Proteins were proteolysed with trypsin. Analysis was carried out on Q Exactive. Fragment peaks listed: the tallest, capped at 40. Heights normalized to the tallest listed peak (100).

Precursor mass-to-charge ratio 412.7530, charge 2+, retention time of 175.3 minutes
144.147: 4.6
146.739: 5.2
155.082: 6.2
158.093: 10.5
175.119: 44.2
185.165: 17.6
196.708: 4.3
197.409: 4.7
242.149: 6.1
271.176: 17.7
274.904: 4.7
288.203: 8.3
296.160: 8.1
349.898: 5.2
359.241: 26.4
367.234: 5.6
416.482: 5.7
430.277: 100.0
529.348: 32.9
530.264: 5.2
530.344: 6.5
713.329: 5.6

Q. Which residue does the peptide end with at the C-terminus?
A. R, that is, arginine.

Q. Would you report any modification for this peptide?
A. Yes, the following: cyclisation to pyroglutamate on the N-terminus.

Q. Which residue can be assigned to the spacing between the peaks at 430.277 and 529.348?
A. The residue mass of valine (V) is 99.068, which matches the gap of 99.071.

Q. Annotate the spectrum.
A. y1 +R = 175.119; y2 +L = 288.203; y3 +A = 359.241; y4 +A = 430.277; y5 +V = 529.348; b3 +(pyro)-QAL = 296.160; y1-NH3 = 158.093; y2-NH3 = 271.176; a2 = 155.082; int VAA = 242.149

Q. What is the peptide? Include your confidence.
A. (pyro)-QALVAALR (confidence 0.99)

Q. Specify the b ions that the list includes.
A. b3.